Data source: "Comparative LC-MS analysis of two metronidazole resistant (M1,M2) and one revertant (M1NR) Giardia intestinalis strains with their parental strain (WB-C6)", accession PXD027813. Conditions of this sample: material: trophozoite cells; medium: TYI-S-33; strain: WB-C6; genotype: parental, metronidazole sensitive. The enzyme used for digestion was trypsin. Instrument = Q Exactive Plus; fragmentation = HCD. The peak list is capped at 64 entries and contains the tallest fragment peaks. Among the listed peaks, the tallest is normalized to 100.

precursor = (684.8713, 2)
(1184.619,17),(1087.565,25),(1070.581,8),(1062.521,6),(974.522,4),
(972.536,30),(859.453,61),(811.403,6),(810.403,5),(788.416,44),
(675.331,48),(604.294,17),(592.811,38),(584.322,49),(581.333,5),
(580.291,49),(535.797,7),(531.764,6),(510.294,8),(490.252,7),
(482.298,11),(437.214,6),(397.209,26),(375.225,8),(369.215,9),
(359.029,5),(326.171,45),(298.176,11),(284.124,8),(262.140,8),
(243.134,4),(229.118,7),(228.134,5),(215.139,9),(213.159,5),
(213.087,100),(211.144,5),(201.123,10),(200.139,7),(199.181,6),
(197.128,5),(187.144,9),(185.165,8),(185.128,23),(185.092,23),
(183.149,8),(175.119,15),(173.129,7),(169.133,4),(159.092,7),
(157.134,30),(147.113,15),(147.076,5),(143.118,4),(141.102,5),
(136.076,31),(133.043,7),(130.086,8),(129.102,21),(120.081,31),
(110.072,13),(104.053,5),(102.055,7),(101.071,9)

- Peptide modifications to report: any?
  No modification to report.

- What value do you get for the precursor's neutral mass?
  That works out to 1367.728 Da: (m/z − 1.00728) × 2.

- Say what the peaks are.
  147.11 (y1+) | 262.14 (y2+) | 375.23 (y3+) | 490.25 (y4+) | 604.29 (y5+) | 675.33 (y6+) | 788.42 (y7+) | 859.45 (y8+) | 972.54 (y9+) | 1087.57 (y10+) | 1184.62 (y11+) | 592.81 (y11++) | 185.13 (b2+) | 397.21 (b4+) | 510.29 (b5+) | 581.33 (b6+) | 129.10 (y1-H2O+) | 130.09 (y1-NH3+) | 157.13 (a2+) | 369.22 (a4+) | 482.30 (a5+) | 185.09 (internal PD-CO) | 201.12 (internal DI-CO) | 213.09 (internal PD) | 229.12 (internal DI) | 284.12 (internal APD) | 326.17 (internal PDI)

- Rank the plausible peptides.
  LAPDIALANDLDK - firm, 99%